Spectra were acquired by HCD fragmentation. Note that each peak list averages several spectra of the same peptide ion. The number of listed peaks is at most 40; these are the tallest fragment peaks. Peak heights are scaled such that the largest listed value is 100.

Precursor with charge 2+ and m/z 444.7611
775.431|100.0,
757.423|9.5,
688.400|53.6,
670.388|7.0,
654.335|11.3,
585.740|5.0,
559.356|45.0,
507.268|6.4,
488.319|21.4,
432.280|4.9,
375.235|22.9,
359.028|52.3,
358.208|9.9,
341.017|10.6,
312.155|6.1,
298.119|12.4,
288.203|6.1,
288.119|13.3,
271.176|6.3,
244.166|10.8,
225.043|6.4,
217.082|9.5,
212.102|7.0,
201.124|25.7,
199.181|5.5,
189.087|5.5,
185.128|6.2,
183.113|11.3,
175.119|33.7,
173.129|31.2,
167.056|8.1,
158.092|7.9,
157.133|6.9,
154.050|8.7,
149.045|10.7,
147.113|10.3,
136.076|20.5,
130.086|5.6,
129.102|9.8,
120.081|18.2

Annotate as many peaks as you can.
y1 175.119
y2 288.203
y3 375.235
y4 488.319
y5 559.356
y6 688.400
y7 775.431
b2 201.124
y1-NH3 158.092
y2-NH3 271.176
y3-NH3 358.208
y6-H2O 670.388
y7-H2O 757.423
b2-H2O 183.113
b3-H2O 312.155
a2 173.129
internal-AI-CO 157.133
internal-AI 185.128
internal-SE-CO 189.087
internal-SE 217.082
internal-SEA 288.119

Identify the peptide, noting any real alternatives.
ISEAISIR (high)

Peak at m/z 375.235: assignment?
m/z 375.235 = y3; the last 3 residues (SIR), charge 1+.

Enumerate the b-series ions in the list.
b2.

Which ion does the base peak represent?
m/z 775.431: y7, the last 7 residues (SEAISIR), charge 1+.

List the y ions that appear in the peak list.
y1, y2, y3, y4, y5, y6 and y7.